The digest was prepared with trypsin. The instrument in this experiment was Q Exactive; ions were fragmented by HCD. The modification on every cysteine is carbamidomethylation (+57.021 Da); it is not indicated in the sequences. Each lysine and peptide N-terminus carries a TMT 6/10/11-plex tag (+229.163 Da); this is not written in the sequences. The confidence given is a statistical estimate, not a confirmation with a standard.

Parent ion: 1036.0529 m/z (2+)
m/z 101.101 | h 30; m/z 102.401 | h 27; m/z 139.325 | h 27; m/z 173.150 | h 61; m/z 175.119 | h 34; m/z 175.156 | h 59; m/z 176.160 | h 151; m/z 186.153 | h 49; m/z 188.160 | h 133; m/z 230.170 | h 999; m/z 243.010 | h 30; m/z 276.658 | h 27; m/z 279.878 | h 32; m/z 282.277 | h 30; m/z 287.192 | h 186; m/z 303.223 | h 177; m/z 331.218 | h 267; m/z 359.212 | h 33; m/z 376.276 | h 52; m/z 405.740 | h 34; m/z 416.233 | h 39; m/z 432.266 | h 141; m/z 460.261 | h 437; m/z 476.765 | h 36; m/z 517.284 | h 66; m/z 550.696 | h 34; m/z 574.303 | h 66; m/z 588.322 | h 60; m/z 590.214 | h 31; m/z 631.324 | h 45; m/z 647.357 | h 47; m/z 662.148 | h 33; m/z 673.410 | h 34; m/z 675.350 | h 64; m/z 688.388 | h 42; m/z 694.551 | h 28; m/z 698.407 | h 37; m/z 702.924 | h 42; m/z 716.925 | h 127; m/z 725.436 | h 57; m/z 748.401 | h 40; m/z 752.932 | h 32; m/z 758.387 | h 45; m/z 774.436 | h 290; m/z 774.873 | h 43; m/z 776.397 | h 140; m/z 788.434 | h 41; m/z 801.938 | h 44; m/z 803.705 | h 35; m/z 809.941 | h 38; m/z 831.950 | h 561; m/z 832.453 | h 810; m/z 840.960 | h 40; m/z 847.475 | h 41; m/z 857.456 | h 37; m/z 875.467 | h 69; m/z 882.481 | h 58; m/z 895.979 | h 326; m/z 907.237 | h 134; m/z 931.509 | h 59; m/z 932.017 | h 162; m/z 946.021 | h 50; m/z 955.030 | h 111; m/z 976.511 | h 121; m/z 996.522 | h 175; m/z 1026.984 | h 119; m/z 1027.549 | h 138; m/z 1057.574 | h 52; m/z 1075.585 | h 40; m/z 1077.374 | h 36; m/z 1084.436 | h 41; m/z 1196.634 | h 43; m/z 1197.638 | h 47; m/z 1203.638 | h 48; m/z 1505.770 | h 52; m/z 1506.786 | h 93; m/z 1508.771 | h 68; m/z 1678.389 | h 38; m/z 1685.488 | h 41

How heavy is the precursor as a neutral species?
Take the m/z, subtract 1.00728, multiply what remains by 2, and you get 2070.091 Da.

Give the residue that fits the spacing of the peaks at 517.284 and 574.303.
They sit 57.019 apart, and that matches glycine (G) (residue mass 57.021).

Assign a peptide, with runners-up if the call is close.
#1 TEGGTTVTVKDDQVY	high

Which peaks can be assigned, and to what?
996.522	y6
1196.634	y8
331.218	b1
460.261	b2
517.284	b3
574.303	b4
675.350	b5
776.397	b6
875.467	b7
976.511	b8
1075.585	b9
716.925	b10²⁺
774.436	b11²⁺
831.950	b12²⁺
895.979	b13²⁺
758.387	b6-H2O
857.456	b7-H2O
1057.574	b9-H2O
303.223	a1
432.266	a2
647.357	a5
748.401	a6
847.475	a7
588.322	internal KDD
673.410	internal TVKD
230.170	whole tag
832.453	b12²⁺+i
1197.638	y8+i